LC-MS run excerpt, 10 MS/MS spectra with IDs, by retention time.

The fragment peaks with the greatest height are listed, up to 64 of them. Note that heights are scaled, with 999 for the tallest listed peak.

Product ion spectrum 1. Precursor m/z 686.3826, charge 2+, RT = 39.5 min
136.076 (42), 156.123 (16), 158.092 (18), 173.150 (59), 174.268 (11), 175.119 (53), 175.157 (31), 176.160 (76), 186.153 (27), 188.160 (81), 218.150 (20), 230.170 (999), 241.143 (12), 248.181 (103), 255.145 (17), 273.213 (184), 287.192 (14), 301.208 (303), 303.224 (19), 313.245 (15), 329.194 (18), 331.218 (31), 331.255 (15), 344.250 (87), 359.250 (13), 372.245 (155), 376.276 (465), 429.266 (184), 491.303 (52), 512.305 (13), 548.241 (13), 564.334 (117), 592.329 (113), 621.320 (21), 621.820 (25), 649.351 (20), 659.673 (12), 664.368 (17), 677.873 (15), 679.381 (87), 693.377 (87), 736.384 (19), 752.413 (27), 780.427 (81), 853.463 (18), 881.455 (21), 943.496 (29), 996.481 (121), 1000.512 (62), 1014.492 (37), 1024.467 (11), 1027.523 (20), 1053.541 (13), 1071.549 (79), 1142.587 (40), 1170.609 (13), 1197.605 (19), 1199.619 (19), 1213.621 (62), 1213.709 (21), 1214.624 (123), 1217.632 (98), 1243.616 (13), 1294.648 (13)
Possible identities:
1. (+229.16)-AAGYTSTDK(+229.16) (prob. 0.99)
Bonds covered: 7 of 8
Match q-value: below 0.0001
Observed mass: 1370.751 Da
Fragment ions:
136.076  immonium Y
230.170  whole tag
273.213  a1+
301.208  b1+
344.250  a2+
359.250  y1-NH3+
372.245  b2+
376.276  y1+
429.266  b3+
491.303  y2+
564.334  a4+
592.329  b4+
677.873  precursor-NH3++
679.381  y4+
693.377  b5+
780.427  y5+
853.463  a7+
881.455  b7+
943.496  y6+
996.481  b8+
1000.512  y7+
1053.541  y8-H2O+
1071.549  y8+

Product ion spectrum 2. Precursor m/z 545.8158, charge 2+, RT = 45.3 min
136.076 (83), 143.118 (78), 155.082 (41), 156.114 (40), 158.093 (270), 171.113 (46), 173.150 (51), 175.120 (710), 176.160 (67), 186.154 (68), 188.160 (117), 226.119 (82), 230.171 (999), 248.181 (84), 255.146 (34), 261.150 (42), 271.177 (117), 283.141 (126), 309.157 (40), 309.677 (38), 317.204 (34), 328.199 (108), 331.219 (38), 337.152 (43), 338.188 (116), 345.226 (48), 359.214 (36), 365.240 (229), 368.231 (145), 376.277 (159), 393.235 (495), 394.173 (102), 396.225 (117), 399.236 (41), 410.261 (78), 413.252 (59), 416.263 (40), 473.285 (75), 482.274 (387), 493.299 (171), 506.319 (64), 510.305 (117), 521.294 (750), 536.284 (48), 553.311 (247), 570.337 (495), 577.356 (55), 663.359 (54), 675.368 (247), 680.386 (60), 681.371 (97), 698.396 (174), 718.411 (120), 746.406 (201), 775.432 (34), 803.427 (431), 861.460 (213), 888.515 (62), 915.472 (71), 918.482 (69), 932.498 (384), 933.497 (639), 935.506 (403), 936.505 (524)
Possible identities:
1. (+229.16)-YQPGAGLR (prob. 0.99)
Bonds covered: 7 of 7
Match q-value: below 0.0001
Observed mass: 1089.617 Da
Fragment ions:
136.076  immonium Y
143.118  internal-GL-CO
155.082  internal-PG
158.093  y1-NH3+
171.113  internal-GL
175.120  y1+
226.119  internal-QP
230.171  whole tag
271.177  y2-NH3+
283.141  internal-QPG
328.199  y3-NH3+
345.226  y3+
365.240  a1+
393.235  b1+
396.225  internal-PGAGL
399.236  y4-NH3+
416.263  y4+
473.285  y5+
493.299  a2+
521.294  b2+
553.311  y6-NH3+
570.337  y6+
675.368  b4+
681.371  y7-NH3+
698.396  y7+
718.411  a5+
746.406  b5+
775.432  a6+
803.427  b6+

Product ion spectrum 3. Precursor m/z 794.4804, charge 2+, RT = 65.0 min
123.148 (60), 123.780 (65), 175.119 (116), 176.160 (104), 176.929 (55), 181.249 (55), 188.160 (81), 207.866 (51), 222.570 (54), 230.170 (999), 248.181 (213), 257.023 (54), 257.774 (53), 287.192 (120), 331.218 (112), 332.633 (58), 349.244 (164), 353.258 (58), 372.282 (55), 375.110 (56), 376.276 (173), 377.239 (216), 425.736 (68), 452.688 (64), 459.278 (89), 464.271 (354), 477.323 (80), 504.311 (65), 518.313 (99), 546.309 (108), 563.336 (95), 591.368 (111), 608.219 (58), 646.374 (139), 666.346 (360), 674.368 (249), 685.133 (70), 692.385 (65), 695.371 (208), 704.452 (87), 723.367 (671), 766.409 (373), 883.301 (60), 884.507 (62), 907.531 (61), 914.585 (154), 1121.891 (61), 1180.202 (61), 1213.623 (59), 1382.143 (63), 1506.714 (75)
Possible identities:
1. (+229.16)-TQSQPILNTK(+229.16) (prob. 0.99)
Bonds covered: 8 of 9
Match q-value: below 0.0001
Observed mass: 1586.946 Da
Fragment ions:
230.170  whole tag
331.218  b1+
376.276  y1+
459.278  b2+
477.323  y2+
518.313  a3+
546.309  b3+
591.368  y3+
646.374  a4+
674.368  b4+
704.452  y4+
884.507  b6+
914.585  y6+

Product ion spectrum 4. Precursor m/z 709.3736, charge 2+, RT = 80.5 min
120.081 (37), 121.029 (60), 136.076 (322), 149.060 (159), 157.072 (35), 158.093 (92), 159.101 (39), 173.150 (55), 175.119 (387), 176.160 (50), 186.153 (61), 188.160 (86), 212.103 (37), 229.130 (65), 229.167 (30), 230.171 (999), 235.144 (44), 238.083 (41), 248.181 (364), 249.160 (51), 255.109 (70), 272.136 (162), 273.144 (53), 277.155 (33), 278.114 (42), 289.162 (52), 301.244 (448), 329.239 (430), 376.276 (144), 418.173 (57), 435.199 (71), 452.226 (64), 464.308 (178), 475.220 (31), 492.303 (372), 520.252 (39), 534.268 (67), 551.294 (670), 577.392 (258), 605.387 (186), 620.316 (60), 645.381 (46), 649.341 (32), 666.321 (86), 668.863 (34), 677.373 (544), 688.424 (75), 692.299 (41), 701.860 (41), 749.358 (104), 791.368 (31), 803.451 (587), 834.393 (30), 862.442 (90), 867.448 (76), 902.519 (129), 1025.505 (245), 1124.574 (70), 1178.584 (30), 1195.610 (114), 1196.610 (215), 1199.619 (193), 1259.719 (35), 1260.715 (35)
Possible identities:
1. (+229.16)-VYIM(+15.99)DVYNR (prob. 0.99)
Bonds covered: 8 of 8
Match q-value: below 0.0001
Observed mass: 1416.733 Da
Fragment ions:
136.076  immonium Y
158.093  y1-NH3+
175.119  y1+
230.171  whole tag
249.160  internal-YI-CO
272.136  y2-NH3+
277.155  internal-YI
278.114  internal-YN
289.162  y2+
301.244  a1+
329.239  b1+
435.199  y3-NH3+
452.226  y3+
464.308  a2+
475.220  internal-IM(+15.99)DV
492.303  b2+
534.268  y4-NH3+
551.294  y4+
577.392  a3+
605.387  b3+
666.321  y5+
677.373  precursor-CH4SO++
688.424  b4-CH4SO+
749.358  y6-CH4SO+
803.451  b5-CH4SO+
862.442  y7-CH4SO+
867.448  b5+
902.519  b6-CH4SO+
1025.505  y8-CH4SO+

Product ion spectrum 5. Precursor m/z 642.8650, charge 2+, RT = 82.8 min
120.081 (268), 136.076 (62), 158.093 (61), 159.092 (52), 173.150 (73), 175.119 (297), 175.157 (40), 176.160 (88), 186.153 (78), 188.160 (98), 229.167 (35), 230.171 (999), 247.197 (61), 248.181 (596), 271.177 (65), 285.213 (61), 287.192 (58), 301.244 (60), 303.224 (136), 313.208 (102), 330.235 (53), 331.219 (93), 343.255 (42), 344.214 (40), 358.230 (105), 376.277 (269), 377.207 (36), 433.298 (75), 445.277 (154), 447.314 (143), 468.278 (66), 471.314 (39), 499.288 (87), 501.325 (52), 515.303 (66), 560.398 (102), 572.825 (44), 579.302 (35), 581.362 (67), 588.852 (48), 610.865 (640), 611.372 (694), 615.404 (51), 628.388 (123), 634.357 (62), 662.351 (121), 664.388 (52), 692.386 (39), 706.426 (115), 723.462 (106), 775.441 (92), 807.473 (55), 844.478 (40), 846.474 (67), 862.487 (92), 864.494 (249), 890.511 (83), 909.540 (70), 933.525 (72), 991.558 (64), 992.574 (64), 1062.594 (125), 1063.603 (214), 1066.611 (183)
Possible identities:
1. (+229.16)-TM(+15.99)TLFSALR (prob. 0.90)
Bonds covered: 5 of 8
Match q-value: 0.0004
Observed mass: 1283.715 Da
Fragment ions:
120.081  immonium F
158.093  y1-NH3+
175.119  y1+
230.171  whole tag
271.177  y2-NH3+
303.224  a1+
331.219  b1+
515.303  b3-CH4SO+
579.302  b3+
610.865  precursor-CH4SO++
611.372  precursor-CH4SO++ 13C
628.388  b4-CH4SO+
634.357  precursor-NH3++
664.388  a4+
692.386  b4+
706.426  y6+
807.473  y7+
862.487  b6-CH4SO+
890.511  y8-CH4SO+
933.525  b7-CH4SO+

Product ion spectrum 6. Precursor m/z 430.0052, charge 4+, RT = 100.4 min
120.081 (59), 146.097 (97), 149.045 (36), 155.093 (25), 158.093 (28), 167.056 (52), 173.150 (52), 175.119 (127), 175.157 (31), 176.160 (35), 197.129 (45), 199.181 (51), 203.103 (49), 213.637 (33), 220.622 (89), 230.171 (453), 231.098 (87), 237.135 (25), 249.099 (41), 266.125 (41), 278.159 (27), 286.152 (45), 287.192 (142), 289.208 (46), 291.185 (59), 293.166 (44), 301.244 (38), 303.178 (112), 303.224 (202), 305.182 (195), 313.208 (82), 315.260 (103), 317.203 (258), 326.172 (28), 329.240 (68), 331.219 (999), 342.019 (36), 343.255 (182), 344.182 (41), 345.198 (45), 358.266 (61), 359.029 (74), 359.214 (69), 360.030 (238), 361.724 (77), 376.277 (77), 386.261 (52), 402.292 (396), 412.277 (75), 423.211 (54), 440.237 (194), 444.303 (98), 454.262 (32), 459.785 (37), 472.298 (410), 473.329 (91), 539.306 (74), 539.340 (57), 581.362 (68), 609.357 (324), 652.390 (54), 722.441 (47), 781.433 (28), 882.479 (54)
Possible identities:
1. (+229.16)-LEHLITELVHQR (prob. 0.99)
Bonds covered: 11 of 11
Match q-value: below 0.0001
Observed mass: 1715.992 Da
Fragment ions:
158.093  y1-NH3+
175.119  y1+
220.622  y3++
230.171  whole tag
286.152  y2-NH3+
303.178  y2+
305.182  b3++
315.260  a1+
326.172  internal-ITE-H2O
343.255  b1+
344.182  internal-ITE
361.724  b4++
423.211  y3-NH3+
440.237  y3+
444.303  a2+
459.785  b6-H2O++
472.298  b2+
539.306  y4+
581.362  a3+
609.357  b3+
652.390  y5+
722.441  b4+
781.433  y6+
882.479  y7+

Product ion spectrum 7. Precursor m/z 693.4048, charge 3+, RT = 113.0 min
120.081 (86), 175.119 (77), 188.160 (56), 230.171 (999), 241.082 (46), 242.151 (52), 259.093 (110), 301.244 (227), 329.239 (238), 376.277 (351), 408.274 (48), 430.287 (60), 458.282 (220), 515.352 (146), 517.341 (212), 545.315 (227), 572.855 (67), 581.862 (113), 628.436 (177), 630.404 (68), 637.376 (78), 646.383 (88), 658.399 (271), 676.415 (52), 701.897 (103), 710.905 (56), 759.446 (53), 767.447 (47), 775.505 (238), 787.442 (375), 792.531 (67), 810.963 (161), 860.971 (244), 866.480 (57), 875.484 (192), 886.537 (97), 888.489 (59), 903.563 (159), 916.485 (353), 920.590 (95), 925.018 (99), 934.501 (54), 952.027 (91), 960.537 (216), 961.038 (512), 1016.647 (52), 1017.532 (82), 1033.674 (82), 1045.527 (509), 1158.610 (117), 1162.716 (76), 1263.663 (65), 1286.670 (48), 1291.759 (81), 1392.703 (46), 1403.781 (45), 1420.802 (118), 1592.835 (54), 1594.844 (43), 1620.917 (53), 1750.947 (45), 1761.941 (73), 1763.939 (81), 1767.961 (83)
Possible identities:
1. (+229.16)-VESLEEEIQFLRK(+229.16) (prob. 0.99)
Bonds covered: 10 of 12
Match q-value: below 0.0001
Observed mass: 2077.193 Da
Fragment ions:
120.081  immonium F
230.171  whole tag
241.082  internal-EE-H2O
242.151  internal-IQ
259.093  internal-EE
301.244  a1+
329.239  b1+
376.277  y1+
430.287  a2+
458.282  b2+
515.352  y2-NH3+
517.341  y6++
545.315  b3+
572.855  y7-H2O++
581.862  y7++
628.436  y3-NH3+
630.404  a4+
637.376  y8-H2O++
646.383  y8++
658.399  b4+
701.897  y9-H2O++
710.905  y9++
759.446  a5+
767.447  y10++
775.505  y4-NH3+
787.442  b5+
792.531  y4+
810.963  y11++
866.480  y12-H2O++
875.484  y12++
888.489  a6+
903.563  y5-NH3+
916.485  b6+
920.590  y5+
1016.647  y6-NH3+
1017.532  a7+
1033.674  y6+
1045.527  b7+
1158.610  b8+
1162.716  y7+
1286.670  b9+
1291.759  y8+
1403.781  y9-NH3+
1420.802  y9+
1620.917  y11+

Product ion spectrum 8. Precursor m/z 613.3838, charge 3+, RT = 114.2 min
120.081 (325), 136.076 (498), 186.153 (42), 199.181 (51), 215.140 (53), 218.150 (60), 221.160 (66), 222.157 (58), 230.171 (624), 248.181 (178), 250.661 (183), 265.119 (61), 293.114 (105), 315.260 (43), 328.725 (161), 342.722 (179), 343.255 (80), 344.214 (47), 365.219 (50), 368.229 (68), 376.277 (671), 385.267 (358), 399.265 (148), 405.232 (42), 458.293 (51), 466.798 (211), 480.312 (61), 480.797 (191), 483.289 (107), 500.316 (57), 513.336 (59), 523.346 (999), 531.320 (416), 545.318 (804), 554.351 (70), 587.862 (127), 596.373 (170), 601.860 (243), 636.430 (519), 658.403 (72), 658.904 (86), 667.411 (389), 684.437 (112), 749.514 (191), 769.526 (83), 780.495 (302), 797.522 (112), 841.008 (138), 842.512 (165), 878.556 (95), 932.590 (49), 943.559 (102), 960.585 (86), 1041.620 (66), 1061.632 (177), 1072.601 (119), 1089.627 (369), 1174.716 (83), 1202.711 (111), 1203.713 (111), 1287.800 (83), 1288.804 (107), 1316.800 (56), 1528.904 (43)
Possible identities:
1. (+229.16)-NRIAIYELLFK(+229.16) (prob. 0.99)
Bonds covered: 9 of 10
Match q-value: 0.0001
Observed mass: 1837.130 Da
Fragment ions:
120.081  immonium F
136.076  immonium Y
230.171  whole tag
250.661  b2++
265.119  internal-YE-CO
293.114  internal-YE
342.722  b4++
344.214  b1+
376.277  y1+
399.265  b5++
480.797  b6++
483.289  b2-NH3+
500.316  b2+
523.346  y2+
545.318  b7++
596.373  b3-NH3+
601.860  b8++
636.430  y3+
658.403  b9++
658.904  b9++ 13C
667.411  b4-NH3+
684.437  b4+
749.514  y4+
769.526  a5+
780.495  b5-NH3+
797.522  b5+
878.556  y5+
932.590  a6+
943.559  b6-NH3+
960.585  b6+
1041.620  y6+
1061.632  a7+
1072.601  b7-NH3+
1089.627  b7+
1174.716  a8+
1202.711  b8+
1203.713  b8+ 13C

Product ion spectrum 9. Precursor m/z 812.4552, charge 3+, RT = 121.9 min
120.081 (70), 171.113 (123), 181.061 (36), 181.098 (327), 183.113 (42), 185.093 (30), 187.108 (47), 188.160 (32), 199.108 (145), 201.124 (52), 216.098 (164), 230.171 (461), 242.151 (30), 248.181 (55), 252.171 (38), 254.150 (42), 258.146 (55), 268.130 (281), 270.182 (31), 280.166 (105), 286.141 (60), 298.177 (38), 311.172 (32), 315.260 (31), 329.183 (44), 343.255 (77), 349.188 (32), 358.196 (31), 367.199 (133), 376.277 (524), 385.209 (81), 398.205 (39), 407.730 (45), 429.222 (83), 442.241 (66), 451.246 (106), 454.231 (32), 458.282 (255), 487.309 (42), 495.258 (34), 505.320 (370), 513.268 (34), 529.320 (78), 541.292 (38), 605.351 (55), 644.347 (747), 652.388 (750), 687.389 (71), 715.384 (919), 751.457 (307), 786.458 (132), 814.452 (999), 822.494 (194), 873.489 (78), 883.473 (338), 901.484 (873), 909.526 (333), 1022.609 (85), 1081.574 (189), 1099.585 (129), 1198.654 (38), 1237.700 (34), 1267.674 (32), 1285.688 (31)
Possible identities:
1. (+229.16)-LDADAVSPTVSQLSAVFEK(+229.16) (prob. 0.99)
Bonds covered: 17 of 18
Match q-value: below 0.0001
Observed mass: 2434.344 Da
Fragment ions:
120.081  immonium F
171.113  internal-AV
181.098  internal-PT-H2O
183.113  internal-TV-H2O
185.093  internal-SP
187.108  internal-VS
199.108  internal-PT
201.124  internal-TV
216.098  internal-SQ
230.171  whole tag
242.151  internal-QL
258.146  internal-AVS
280.166  internal-PTV-H2O
286.141  internal-DAV
298.177  internal-PTV
311.172  internal-SQL-H2O
315.260  a1+
329.183  internal-SQL
343.255  b1+
376.277  y1+
385.209  internal-VSPT
458.282  b2+
487.309  y2-H2O+
505.320  y2+
513.268  internal-PTVSQ
529.320  b3+
644.347  b4+
652.388  y3+
687.389  a5+
715.384  b5+
751.457  y4+
786.458  a6+
814.452  b6+
822.494  y5+
873.489  a7+
883.473  b7-H2O+
901.484  b7+
909.526  y6+
1022.609  y7+
1081.574  b9-H2O+
1099.585  b9+
1198.654  b10+
1237.700  y9+
1267.674  b11-H2O+
1285.688  b11+

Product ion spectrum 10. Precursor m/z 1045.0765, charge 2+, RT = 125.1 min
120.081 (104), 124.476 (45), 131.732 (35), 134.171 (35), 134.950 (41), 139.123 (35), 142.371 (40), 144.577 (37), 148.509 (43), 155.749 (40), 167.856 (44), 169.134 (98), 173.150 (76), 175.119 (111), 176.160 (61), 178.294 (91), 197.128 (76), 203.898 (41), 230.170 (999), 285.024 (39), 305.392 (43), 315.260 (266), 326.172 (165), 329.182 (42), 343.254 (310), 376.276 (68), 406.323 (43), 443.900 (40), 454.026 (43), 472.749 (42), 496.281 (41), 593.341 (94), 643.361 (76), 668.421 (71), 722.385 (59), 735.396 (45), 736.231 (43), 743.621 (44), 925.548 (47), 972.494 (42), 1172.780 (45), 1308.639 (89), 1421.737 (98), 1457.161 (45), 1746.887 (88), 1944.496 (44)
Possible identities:
1. (+229.16)-LPVEISGAIEEEFTVAR (prob. 0.90)
Bonds covered: 7 of 16
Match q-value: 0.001
Observed mass: 2088.138 Da
Fragment ions:
120.081  immonium F
175.119  y1+
230.170  whole tag
315.260  a1+
326.172  internal-PVE
329.182  internal-ISGA
343.254  b1+
593.341  y5+
668.421  b4+
722.385  y6+
925.548  b7+
1308.639  y12+
1421.737  y13+
1746.887  y16+

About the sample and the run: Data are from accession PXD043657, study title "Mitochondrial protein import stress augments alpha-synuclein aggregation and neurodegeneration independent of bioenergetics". Sample from Mus musculus. Sample conditions: material: spinal cord, Triton X-100 insoluble fraction; extract: 0.5% Triton X-100 insoluble fraction. Digested with trypsin. Acquisition instrument: Orbitrap Fusion Lumos.